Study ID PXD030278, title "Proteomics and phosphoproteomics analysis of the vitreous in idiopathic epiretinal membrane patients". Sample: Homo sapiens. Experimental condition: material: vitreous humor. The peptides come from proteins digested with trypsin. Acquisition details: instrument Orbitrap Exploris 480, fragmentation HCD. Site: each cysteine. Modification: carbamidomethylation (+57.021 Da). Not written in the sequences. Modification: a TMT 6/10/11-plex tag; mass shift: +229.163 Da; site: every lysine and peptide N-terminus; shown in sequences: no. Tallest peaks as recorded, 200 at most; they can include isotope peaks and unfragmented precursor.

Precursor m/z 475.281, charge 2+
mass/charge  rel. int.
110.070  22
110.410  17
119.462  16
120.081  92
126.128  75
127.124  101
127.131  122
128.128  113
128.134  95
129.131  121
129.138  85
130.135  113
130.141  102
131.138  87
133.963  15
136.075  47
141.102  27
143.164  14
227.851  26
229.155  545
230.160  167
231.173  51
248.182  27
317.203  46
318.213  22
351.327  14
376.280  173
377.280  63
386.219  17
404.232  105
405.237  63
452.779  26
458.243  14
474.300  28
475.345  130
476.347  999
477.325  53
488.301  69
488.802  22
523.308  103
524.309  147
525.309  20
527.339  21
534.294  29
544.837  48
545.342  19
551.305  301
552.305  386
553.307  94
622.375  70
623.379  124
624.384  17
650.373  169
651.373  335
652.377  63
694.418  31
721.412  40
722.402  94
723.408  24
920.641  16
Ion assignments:
  229.155 y2+
  551.305 b3+
  650.373 b4+
  230.160 y2+ M+1
  127.131 reporter ion
  129.131 reporter ion
  130.135 reporter ion
  128.128 reporter ion
  404.232 b2+
  523.308 a3+
  130.141 reporter ion
  127.124 reporter ion
  128.134 reporter ion
  120.081 imm. F
  131.138 reporter ion
  129.138 reporter ion
  126.128 reporter ion
  622.375 a4+
  317.203 b1+
  721.412 b5+
First choice: SSFVAPL
Confidence: good, 95%
Other contenders: none
Modifications: only the fixed ones | Monoisotopic mass: 948.5483 Da | Matched intensity: 44% | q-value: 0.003 | Source protein: Pigment epithelium-derived factor (SERPINF1, P36955) | Residues: 152-158 | Taxon: Homo sapiens | Precursor neutral mass: 948.547 Da